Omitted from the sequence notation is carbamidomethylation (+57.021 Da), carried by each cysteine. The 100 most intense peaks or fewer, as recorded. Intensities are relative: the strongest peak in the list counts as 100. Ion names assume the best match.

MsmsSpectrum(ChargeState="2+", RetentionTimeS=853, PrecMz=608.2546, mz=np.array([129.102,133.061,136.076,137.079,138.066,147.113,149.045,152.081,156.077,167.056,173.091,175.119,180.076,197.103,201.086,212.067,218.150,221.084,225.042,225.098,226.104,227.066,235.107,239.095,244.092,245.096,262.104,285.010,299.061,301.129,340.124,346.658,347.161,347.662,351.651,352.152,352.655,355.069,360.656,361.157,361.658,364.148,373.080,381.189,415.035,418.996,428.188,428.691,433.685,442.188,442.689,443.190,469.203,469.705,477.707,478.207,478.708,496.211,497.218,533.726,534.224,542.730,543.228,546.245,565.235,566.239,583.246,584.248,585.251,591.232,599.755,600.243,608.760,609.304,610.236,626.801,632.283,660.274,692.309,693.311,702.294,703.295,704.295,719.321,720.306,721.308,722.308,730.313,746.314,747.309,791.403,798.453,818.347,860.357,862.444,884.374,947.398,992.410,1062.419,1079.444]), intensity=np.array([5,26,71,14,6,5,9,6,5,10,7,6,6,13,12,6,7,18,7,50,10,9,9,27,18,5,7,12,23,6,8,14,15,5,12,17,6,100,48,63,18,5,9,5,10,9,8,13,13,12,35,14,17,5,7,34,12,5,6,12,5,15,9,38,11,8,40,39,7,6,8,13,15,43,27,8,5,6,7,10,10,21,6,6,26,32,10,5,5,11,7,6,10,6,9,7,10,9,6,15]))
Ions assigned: y1 +N = 133.06 | y2 +E = 262.10 | y4 +YA = 496.21 | b2 +HS = 225.10 | b4 +GV = 381.19 | b6 +SD = 583.25 | b7 +H = 720.31 | b7 2+ = 360.66 | b8 2+ +Y = 442.19 | b9 2+ +A = 477.71 | y2-H2O = 244.09 | b6-H2O = 565.24 | b7-H2O = 702.29 | b7-H2O 2+ = 351.65 | a2 = 197.10 | a7 = 692.31 | SDH internal = 340.12 | YAE internal = 364.15 | Imm-Y = 136.08 | Imm-Y isotope = 137.08 | y2-H2O isotope = 245.10 | b6-H2O isotope = 566.24
Top candidate: HSGVSDHYAEN, 0.99
Chemical formula: C50H70N16O20 | Theoretical neutral mass: 1214.4952 Da | Precursor mass error: -0.5 ppm | Intensity explained: 27% | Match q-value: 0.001 | Organism: Legionella pneumophila | Observed mass: 1214.495 Da | Cleavage: one end was not made by the enzyme

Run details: Species in the dataset: Legionella pneumophila subsp. pneumophila and Legionella pneumophila subsp. pneumophila str. Philadelphia 1. Conditions of this sample: strain: Philadelphia 1 (ATCC 33152); extract: StrepXT affinity purification, SDS-PAGE gel band. Digestion enzyme: trypsin. Data were collected on Orbitrap Exploris 240.